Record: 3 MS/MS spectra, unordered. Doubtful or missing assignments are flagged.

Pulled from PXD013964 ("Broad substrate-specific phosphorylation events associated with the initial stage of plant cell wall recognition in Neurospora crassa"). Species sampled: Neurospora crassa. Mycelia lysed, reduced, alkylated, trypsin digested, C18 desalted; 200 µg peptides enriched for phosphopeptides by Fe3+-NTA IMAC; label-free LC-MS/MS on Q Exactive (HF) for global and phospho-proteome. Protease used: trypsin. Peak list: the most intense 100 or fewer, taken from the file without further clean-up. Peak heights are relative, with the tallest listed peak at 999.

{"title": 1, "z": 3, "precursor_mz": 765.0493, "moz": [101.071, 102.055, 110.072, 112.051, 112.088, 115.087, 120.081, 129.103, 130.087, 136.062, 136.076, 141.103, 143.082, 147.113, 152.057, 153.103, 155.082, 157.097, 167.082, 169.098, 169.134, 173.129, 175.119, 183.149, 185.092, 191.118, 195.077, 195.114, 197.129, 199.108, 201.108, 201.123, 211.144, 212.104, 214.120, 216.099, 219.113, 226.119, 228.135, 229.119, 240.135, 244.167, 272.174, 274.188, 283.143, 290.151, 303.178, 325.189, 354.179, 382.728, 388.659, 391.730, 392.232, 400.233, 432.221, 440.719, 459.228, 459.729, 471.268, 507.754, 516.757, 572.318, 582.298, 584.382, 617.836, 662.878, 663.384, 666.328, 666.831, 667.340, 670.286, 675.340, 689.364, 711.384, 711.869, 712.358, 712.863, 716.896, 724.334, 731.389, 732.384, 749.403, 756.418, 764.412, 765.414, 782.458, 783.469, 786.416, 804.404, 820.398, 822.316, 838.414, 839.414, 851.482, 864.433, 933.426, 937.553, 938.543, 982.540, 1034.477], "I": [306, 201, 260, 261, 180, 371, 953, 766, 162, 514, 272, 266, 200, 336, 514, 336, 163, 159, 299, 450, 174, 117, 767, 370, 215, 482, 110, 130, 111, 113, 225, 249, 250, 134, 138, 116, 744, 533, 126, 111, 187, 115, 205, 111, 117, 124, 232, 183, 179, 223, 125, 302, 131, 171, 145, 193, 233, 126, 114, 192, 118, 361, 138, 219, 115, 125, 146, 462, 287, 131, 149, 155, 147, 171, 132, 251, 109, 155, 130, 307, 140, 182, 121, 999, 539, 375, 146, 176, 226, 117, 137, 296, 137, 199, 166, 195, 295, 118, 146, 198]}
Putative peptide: not identified

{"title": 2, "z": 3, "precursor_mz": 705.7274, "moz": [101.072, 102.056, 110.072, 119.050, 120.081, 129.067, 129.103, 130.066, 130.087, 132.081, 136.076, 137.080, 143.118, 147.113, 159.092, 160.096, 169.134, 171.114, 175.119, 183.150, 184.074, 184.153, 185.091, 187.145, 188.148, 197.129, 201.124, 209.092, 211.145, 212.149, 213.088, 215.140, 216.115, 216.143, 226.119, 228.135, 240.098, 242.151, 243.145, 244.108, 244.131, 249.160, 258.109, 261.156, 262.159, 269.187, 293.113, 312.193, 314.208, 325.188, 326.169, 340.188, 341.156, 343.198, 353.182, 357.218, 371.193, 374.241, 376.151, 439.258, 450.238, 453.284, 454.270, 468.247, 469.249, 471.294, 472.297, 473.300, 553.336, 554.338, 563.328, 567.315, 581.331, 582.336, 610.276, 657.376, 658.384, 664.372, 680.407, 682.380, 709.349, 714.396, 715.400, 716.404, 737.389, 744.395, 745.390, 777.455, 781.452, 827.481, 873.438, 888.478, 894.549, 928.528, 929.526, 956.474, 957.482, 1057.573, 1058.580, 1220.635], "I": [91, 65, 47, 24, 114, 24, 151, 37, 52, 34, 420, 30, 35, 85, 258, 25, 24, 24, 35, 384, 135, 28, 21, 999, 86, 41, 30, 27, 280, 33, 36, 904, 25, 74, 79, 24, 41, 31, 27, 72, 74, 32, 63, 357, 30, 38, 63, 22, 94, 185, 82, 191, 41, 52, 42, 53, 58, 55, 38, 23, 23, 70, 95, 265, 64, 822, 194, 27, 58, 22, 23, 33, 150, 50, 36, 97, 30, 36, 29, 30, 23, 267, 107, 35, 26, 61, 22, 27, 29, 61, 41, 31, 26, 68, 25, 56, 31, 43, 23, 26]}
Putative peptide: none found

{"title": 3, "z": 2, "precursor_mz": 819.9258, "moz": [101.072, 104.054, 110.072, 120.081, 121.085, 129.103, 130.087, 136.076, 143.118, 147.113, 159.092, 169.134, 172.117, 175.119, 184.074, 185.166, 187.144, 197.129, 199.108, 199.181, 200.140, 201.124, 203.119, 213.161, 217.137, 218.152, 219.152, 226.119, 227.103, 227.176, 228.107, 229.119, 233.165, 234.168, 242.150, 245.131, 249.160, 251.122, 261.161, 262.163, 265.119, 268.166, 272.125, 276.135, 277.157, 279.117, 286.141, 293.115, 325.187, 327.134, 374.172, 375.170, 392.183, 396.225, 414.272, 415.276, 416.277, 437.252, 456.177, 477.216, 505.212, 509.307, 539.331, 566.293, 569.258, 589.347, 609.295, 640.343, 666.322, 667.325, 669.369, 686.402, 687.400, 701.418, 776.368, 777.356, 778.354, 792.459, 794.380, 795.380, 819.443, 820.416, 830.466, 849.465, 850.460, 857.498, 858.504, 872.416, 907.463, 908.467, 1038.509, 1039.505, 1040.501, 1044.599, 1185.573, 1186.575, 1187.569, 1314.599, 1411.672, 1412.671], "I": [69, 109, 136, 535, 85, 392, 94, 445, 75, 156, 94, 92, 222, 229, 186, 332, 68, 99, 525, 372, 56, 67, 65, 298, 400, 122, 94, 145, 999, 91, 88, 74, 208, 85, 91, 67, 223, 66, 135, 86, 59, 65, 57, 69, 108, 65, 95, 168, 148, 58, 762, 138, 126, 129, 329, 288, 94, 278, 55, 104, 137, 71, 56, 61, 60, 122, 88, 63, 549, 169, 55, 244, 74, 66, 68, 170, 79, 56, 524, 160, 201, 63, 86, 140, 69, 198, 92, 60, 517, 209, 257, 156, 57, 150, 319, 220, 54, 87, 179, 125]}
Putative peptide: not identified